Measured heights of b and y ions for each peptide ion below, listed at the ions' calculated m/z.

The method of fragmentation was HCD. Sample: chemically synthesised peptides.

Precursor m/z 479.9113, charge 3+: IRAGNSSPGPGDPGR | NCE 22
376.688|100 = y8++
686.358|49 = b7
752.369|24 = y8
299.651|23 = y6++
598.294|16 = y6
329.193|15 = y3
655.316|12 = y7
599.326|8 = b6
840.432|7 = b9
420.720|6 = b9++
343.683|5 = b7++
420.204|2 = y9++
501.242|2 = y5
512.294|2 = b5
328.162|1 = y7++
555.270|1 = b12++
392.209|1 = b8++
444.220|1 = y4
469.246|1 = b10++
497.757|1 = b11++
270.192|1 = b2
256.651|1 = b5++
165.100|1 = y3++
662.821|1 = y14++
175.119|1 = y1
839.401|1 = y9
584.771|1 = y13++
463.720|1 = y10++

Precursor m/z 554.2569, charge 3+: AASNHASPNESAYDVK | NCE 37
246.181|100 = y2
639.284|65 = b7
682.341|51 = y6
524.271|47 = y4
147.113|46 = y1
595.309|38 = y5
481.215|31 = b5
143.081|30 = b2
552.253|28 = b6
361.208|27 = y3
850.380|26 = b9
811.383|15 = y7
925.426|11 = y8
1022.479|9 = y9
708.295|8 = b14++
1109.511|7 = y10
368.672|5 = b8++
181.108|5 = y3++
511.743|5 = y9++
1180.548|4 = y11
659.307|4 = y12++
979.423|3 = b10
569.250|3 = b12++

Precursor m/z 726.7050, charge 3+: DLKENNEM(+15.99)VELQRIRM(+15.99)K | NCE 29
911.451|100 = y14++
846.930|38 = y13++
147.113|37 = y1
975.498|18 = y15++
486.256|18 = b4
789.908|16 = y12++
229.118|16 = b2

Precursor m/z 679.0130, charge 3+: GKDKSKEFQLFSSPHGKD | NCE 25
581.317|100 = b10++
874.405|75 = y8
727.337|69 = y7
925.458|68 = y16++
654.851|56 = b11++
858.939|49 = b15++
987.489|48 = y9
186.124|42 = b2
524.775|37 = b9++
319.161|35 = y3
553.273|27 = y5
803.897|22 = y14++
887.450|20 = b16++
867.944|19 = y15++
698.367|18 = b12++
301.151|18 = b3
640.305|17 = y6
741.883|17 = b13++
429.246|11 = b4
262.140|11 = y2
460.745|10 = b8++
437.706|9 = y8++
1048.542|8 = b9
494.248|8 = y9++
631.812|8 = y11++
134.045|7 = y1
920.484|7 = b8
773.415|7 = b7
456.220|7 = y4
1115.548|6 = y10